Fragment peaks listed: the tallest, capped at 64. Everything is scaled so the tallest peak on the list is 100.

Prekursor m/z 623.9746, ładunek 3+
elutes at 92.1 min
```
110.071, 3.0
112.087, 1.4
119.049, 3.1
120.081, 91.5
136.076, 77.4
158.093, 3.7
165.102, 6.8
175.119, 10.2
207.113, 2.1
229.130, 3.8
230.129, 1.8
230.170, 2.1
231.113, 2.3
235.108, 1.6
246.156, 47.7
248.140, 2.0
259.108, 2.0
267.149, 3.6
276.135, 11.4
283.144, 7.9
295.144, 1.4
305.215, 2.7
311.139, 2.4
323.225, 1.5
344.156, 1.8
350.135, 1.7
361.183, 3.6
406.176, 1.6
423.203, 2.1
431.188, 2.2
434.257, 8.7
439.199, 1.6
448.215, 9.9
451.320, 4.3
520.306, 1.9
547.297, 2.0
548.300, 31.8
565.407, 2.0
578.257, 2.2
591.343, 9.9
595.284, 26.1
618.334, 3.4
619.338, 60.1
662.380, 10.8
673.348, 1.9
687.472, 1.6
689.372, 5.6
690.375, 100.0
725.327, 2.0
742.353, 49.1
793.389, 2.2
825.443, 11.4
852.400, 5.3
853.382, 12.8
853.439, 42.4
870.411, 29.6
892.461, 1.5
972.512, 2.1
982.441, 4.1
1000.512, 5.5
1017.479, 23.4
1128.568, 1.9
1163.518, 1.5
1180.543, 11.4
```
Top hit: [TMTpro]-ENAAYFQFFSDAR
P(correct): 99%
Molecular formula: C80[13C]7H121N19[15N]2O25 | Calculated monoisotopic mass: 1868.9018 Da | Precursor mass error: +0.1 ppm | Share of listed intensity explained: 94% | Bond coverage: 12 of 12 | Protein: Microtubule-actin cross-linking factor 1 (Macf1, D3ZHV2) | Protein positions: 784-796 | Observed mass: 1868.902 Da | Order taken from the database: none
Peaks accounted for:
immonium R-NH3 112.087
immonium F 120.081
immonium Y 136.076
y1-NH3 158.093
y1 175.119
int(AY-CO) 207.113
y2-NH3 229.130
int(AY) 235.108
y2 246.156
int(FQ-CO) 248.140
int(FF-CO) 267.149
int(FQ) 276.135
int(YF-CO) 283.144
int(FF) 295.144
tag ion 305.215
int(YF) 311.139
y3-NH3 344.156
int(FSD) 350.135
y3 361.183
int(FQF) 423.203
y4-NH3 431.188
b1 434.257
int(YFQ) 439.199
y4 448.215
a2 520.306
b2 548.300
y5-NH3 578.257
a3 591.343
y5 595.284
b3 619.338
a4 662.380
b4-NH3 673.348
b4 690.375
y6-NH3 725.327
y6 742.353
a5 825.443
y7-H2O 852.400
y7-NH3 853.382
b5 853.439
y7 870.411
a6 972.512
b6 1000.512
y8 1017.479
b7 1128.568
y9-NH3 1163.518
y9 1180.543

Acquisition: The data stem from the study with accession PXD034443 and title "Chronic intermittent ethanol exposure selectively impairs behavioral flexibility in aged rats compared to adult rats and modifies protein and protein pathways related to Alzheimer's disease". Species of origin: Rattus norvegicus. The sample: material: hippocampus; time: young adult (8 weeks old at start); tmt mix: ethanol gavage and water gavage rats; fraction: 3. The digesting enzyme was trypsin. The mass spectrometer was Q Exactive HF.